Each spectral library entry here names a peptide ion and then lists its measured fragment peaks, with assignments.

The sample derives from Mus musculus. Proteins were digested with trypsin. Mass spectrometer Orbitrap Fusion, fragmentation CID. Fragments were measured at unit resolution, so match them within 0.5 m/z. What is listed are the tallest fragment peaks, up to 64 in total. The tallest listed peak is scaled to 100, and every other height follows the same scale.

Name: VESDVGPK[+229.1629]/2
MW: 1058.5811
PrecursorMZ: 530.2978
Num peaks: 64
199.28 3
201.38 5
229.30 15 b2
230.41 7
302.31 8
314.35 6
315.52 4
316.37 8 b3
328.35 3
332.21 6
359.31 5 y1-17
373.30 5
374.36 2
375.38 4
376.43 100 y1
377.46 12 y1 13C
383.38 4
385.26 10
386.47 5
401.45 7
403.29 2
407.61 5
413.33 19 b4-18
414.39 3 b4-18 13C
416.55 31 y6(2+)
431.36 34 b4
432.39 5 b4 13C
443.32 3
457.70 2
466.26 3
468.43 3
470.27 3
472.43 6
473.38 98 y2
474.41 22 y2 13C
480.76 3
484.35 10
485.42 10
486.56 2
488.25 2
494.35 8
495.64 24
498.91 5
501.70 3
502.34 25 a5
503.42 8
507.82 3
511.25 2
512.39 67 y3-18 or b5-18
513.48 17
520.52 3
521.55 59 prec-18(2+)
523.91 4
559.29 3
569.36 11 b6-18
570.45 3 b6-18 13C
587.26 49 b6
588.35 13 b6 13C
629.39 22 y4
630.39 6 y4 13C
744.41 7 y5
745.48 3 y5 13C
831.44 24 y6
832.52 8 y6 13C
Est. probability: 0.95